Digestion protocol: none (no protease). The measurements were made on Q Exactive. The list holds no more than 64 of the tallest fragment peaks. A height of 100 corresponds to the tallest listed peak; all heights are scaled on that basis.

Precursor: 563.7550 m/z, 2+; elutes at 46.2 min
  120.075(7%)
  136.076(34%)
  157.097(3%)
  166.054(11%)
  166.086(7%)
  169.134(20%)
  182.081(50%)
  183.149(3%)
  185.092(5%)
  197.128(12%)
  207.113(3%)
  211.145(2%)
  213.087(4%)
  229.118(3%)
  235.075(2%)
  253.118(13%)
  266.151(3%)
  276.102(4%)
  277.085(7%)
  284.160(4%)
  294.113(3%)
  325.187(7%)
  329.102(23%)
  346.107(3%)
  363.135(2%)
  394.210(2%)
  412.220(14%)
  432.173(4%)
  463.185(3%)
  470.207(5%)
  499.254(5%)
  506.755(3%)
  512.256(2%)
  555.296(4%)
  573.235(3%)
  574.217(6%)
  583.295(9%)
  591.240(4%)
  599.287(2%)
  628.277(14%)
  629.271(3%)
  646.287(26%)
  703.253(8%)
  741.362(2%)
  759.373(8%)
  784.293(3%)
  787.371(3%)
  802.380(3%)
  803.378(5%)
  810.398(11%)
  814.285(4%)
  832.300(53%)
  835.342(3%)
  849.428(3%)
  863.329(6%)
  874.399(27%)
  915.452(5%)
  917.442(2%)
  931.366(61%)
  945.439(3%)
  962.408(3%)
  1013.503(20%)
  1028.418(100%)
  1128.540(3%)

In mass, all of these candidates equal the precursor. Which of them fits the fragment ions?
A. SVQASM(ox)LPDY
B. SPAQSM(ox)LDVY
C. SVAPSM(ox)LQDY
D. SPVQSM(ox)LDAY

Chosen: D (SPVQSM(ox)LDAY).

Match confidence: 0.90
Interpreted peaks: 182.081 is y_1+; 253.118 is y_2+; 185.092 is b_2+; 284.160 is b_3+; 412.220 is b_4+; 499.254 is b_5+; 646.287 is b_6+; 759.373 is b_7+; 874.399 is b_8+; 945.439 is b_9+; 266.151 is b_3-H2O+; 394.210 is b_4-H2O+; 741.362 is b_7-H2O+; 810.398 is b_8-CH4SO+; 157.097 is a_2+; 917.442 is a_9+; 325.187 is PVQ internal; 363.135 is QSM(ox) internal; 463.185 is SM(ox)LD internal; 136.076 is immonium Y